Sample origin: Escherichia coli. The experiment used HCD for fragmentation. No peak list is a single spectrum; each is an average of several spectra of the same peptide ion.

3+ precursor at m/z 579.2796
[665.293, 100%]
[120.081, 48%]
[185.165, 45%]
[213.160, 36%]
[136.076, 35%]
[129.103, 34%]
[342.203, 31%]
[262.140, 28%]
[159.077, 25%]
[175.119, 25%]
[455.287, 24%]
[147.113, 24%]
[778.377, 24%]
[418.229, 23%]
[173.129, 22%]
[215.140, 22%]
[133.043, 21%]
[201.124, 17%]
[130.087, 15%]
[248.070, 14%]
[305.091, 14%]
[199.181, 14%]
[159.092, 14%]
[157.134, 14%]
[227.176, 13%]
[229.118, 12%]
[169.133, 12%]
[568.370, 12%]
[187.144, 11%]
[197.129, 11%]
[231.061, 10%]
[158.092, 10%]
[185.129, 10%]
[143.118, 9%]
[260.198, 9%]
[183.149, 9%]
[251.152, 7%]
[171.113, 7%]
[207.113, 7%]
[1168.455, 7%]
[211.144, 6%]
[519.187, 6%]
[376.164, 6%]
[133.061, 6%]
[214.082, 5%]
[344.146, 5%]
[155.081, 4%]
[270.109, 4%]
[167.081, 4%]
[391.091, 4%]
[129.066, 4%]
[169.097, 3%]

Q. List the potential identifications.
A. VLELIDDC[Carbamidomethyl]ISC[Carbamidomethyl]GVDK
Conf.: 99%

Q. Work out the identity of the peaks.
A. y1-H2O = 129.103; y1-NH3 = 130.087; imm C(cam) = 133.043; y1 = 147.113; int. IS-CO = 173.129; a2 = 185.165; int. LI-CO = 199.181; int. IS = 201.124; b2 = 213.160; int. LI = 227.176; int. ID = 229.118; int. DD = 231.061; int. SC[Carbamidomethyl] = 248.070; y2 = 262.140; int. SC[Carbamidomethyl]G = 305.091; b3 = 342.203; int. IDD = 344.146; int. DDC[Carbamidomethyl] = 391.091; y4 = 418.229; b4 = 455.287; b5 = 568.370; y6 = 665.293; y7 = 778.377; y10 = 1168.455

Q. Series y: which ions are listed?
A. y1, y2, y4, y6, y7 and y10.

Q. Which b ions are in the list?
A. b2, b3, b4 and b5.

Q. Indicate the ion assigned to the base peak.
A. At m/z 665.293: y6, corresponding to the last 6 residues (SCGVDK), charge 1+.